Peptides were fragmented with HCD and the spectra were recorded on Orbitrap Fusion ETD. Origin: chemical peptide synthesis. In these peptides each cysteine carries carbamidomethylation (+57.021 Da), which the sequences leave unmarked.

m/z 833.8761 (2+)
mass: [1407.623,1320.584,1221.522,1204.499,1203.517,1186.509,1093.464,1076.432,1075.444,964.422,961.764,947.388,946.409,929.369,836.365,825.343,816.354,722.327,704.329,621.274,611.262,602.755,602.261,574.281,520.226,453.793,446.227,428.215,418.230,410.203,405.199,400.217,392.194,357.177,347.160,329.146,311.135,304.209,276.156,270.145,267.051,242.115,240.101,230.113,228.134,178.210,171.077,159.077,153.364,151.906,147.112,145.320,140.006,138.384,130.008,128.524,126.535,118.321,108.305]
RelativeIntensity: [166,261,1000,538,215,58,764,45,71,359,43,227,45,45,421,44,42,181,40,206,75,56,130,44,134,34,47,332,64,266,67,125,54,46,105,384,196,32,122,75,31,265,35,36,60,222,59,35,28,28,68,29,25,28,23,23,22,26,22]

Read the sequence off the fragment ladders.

Precursor record: m/z 833.8761 | charge 2+ | neutral mass 1665.738 Da.

For the y series, read from the C-terminus and start from water plus a proton (19.018):
y1 147.112: +128.094 = K
y2 276.156: +129.044 = E
y3 405.199: +129.043 = E
y4 520.226: +115.027 = D
y5 621.274: +101.048 = T
y6 722.327: +101.053 = T
y7 836.365: +114.038 = N
y8 964.422: +128.057 = Q
y9 1093.464: +129.042 = E
y10 1221.522: +128.058 = Q
y11 1320.584: +99.062 = V
y12 1407.623: +87.039 = S
Intact peptide (MH+) less the final y ion: 259.12 = possibly K + M

b series from the N-terminal end, starting value H+ (1.007):
b2 159.077: +158.070 = possibly A + S, or G + T
b4 347.160: +188.083 = possibly S + T
b5 446.227: +99.067 = V
b6 574.281: +128.054 = Q

The complement of y 1407.623 lies 101.05 from b 159.077: T

That gives <gap 158.070>TSVQEQNTTDEEK; these steps do not settle the rest.

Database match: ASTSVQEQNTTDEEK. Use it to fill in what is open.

- AS: calculated 158.069, observed 158.070
The peptide's calculated mass is 1665.733 Da.

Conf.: near certain, 99%
Assignments: 1221.52: y10, 1093.46: y9, 1204.50: y10-NH3, 836.37: y7, 329.15: b4-H2O, 964.42: y8, 428.22: b5-H2O, 242.12: b3-H2O, 1320.58: y11, 947.39: y8-NH3, 1203.52: y10-H2O, 621.27: y5, 722.33: y6, 1407.62: y12, 520.23: y4, 602.26: y10-H2O²⁺, 276.16: y2, 347.16: b4, 611.26: y10²⁺, 1075.44: y9-H2O, 147.11: y1, 405.20: y3, 418.23: a5, 228.13: internal VQ, 602.76: y10-NH3²⁺, 446.23: b5, 357.18: internal VQE, 1076.43: y9-NH3, 946.41: y8-H2O, 574.28: b6, 704.33: y12²⁺, 159.08: b2